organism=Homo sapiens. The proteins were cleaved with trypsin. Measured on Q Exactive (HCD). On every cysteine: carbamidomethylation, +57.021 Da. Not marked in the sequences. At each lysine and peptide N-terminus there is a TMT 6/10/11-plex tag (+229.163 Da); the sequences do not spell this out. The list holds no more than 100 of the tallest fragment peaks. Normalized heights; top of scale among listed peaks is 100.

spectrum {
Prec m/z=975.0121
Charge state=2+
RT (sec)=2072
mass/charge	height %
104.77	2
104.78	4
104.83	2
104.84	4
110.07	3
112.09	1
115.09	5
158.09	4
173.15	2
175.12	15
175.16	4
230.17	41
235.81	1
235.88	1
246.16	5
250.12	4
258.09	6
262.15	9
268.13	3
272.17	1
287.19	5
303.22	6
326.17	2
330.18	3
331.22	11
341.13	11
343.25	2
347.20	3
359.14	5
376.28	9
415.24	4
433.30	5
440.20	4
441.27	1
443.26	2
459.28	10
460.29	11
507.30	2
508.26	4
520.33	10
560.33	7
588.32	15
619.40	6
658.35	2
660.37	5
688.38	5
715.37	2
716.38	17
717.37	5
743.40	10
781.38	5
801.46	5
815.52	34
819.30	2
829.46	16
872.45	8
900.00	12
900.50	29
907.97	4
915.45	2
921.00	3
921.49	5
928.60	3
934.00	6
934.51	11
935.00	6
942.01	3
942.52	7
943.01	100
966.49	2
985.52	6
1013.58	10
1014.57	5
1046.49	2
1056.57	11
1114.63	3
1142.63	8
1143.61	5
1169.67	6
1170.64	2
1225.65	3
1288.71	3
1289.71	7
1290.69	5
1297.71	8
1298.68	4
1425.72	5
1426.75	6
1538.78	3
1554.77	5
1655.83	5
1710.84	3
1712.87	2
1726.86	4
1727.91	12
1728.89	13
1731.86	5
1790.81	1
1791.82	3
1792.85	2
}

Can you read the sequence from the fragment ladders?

Neutral mass 1948.010 Da (precursor m/z 975.0121, 2+).

y ladder, starting at 19.018 for water plus a proton, read from the C-terminus:
y1 175.12: +156.10 = R
y2 246.16: +71.04 = A
y3 347.20: +101.04 = T
y4 460.29: +113.09 = L/I
y6 660.37: +200.08 = a gap that could be A + E
Final y -> MH+: 1288.65 = an unread stretch

b series (read from the N-terminus; start 1.007, a proton):
b1 331.22: +330.21 = T with the terminal +229.16
b2 459.28: +128.06 = Q
b3 588.32: +129.04 = E
b4 716.38: +128.06 = Q
b5 829.46: +113.08 = L/I
b6 900.50: +71.04 = A
b7 1013.58: +113.08 = L/I
b8 1142.63: +129.05 = E

Between the cleavages of b 1142.63 and y 660.37, by the precursor mass: 147.02 = M(+15.99)

From these steps alone: TQEQLALEM[+15.9949][200.08 Da]LTAR. L = Leu or Ile.

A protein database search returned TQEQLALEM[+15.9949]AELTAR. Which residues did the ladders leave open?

AE weighs 200.080, for the gap of 200.08.
Whole peptide: calculated 1948.014 Da, measured 1948.010.

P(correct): 99%
Fragment ions: 943.01 [precursor-CH4SO^2+]; 230.17 [tag ion]; 900.50 [b_6]; 716.38 [b_4]; 829.46 [b_5]; 175.12 [y_1]; 588.32 [b_3]; 460.29 [y_4]; 331.22 [b_1]; 1056.57 [y_10-CH4SO]; 459.28 [b_2]; 1013.58 [b_7]; 743.40 [y_7-CH4SO]; 872.45 [y_8-CH4SO]; 1142.63 [b_8]; 1297.71 [y_12-CH4SO]; 560.33 [a_3]; 1426.75 [y_13-CH4SO]; 303.22 [a_1]; 801.46 [a_5]; 660.37 [y_6]; 246.16 [y_2]; 158.09 [y_1-NH3]; 330.18 [y_3-NH3]; 347.20 [y_3]; 1114.63 [a_8]; 966.49 [precursor-NH3^2+]; 443.26 [y_4-NH3]; 112.09 [imm. R-NH3]; 441.27 [b_2-H2O]